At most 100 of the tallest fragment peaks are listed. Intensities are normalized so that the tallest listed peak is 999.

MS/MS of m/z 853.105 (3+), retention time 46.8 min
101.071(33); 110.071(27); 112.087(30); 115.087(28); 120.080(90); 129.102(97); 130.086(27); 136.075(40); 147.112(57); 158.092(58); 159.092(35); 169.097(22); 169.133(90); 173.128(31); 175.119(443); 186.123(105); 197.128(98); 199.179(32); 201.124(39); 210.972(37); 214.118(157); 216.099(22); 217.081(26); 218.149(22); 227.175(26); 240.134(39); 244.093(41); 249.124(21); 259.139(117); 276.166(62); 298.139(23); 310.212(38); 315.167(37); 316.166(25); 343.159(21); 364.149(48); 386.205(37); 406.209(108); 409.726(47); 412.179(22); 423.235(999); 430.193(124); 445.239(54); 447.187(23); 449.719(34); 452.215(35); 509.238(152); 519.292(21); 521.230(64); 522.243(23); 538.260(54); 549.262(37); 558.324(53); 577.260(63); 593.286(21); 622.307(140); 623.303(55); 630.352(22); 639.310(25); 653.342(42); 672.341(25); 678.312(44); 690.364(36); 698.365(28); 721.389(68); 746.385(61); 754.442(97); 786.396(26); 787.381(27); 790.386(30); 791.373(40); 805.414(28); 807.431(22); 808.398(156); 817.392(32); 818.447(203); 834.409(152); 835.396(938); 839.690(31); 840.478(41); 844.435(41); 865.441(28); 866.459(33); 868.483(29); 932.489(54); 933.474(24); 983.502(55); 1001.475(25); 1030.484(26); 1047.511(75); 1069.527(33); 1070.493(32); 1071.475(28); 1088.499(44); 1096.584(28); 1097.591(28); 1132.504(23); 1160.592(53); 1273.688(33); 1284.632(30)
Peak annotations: 147.112 y1+, 218.149 y2+, 452.215 y4+, 509.238 y5+, 721.389 y7+, 818.447 y8+, 409.726 y8++, 932.489 y9+, 1047.511 y10+, 1160.592 y11+, 1273.688 y12+, 386.205 b3+, 1001.475 b8+, 1088.499 b9+, 593.286 b10++, 1284.632 b11+, 129.102 y1-H2O+, 130.086 y1-NH3+, 201.124 y2-NH3+, 445.239 y5-CH4SO+, 558.324 y6-CH4SO+, 754.442 y8-CH4SO+, 868.483 y9-CH4SO+, 1030.484 y10-NH3+, 240.134 b2-H2O+, 653.342 b5-H2O+, 1070.493 b9-H2O+, 1071.475 b9-NH3+, 690.364 b12-H2O++, 101.071 Imm-Q, 159.092 Imm-W
Leading candidate: EKQWVDQSSPVLLDNPVLGSM[Oxidation]AK (firm, 99%)
PTMs: oxidation on M21; Molecular formula: C112H181N29O37S; Share of listed intensity explained: 23%; Backbone bonds with an ion: 14 of 22; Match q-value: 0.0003; Residues whose order the peaks leave open: E1-Q3, W4-S8, V17-L18, S20-M21

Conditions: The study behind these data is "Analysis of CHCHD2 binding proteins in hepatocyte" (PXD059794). Organism: Mus musculus. The sample was digested using trypsin. Tandem mass spectra were obtained on Q Exactive HF.